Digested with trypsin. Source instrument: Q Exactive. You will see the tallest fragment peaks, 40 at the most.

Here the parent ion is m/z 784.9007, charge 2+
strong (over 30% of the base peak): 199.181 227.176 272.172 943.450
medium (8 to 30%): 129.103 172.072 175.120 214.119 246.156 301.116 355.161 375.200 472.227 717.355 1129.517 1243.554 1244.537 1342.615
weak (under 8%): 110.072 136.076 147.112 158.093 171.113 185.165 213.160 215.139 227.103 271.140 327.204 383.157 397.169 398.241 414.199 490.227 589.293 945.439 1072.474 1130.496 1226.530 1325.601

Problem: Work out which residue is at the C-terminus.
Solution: Arginine [R].

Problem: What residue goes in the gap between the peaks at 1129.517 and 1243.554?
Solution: The difference is 114.037, which corresponds to asparagine (N), residue mass 114.043.

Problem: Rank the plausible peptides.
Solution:
#1 LLVNGEPEQVDEAR (confidence 0.99)

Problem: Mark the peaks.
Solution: 158.093: y1-NH3, 172.072: internal NG, 175.120: y1, 185.165: internal LV-CO, 199.181: a2, 213.160: internal LV, 214.119: internal VN, 227.103: internal EP, 227.176: b2, 246.156: y2, 271.140: internal VNG, 301.116: internal NGE, 327.204: internal LVN, 355.161: internal PEQ, 375.200: y3, 472.227: y8^2, 490.227: y4, 589.293: y5, 717.355: y6, 943.450: y8, 1129.517: y10, 1226.530: y11-NH3, 1243.554: y11, 1325.601: y12-NH3, 1342.615: y12

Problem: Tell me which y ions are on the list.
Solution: y1, y2, y3, y4, y5, y6, y8, y10, y11 and y12.

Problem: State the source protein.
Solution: Arginine biosynthesis bifunctional protein ArgJ, mitochondrial (B9K17.150, A7UWD5), residues 413 to 426.

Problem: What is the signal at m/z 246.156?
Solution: The peak at m/z 246.156 is the ion y2, which here means the last 2 residues (AR), charge 1+.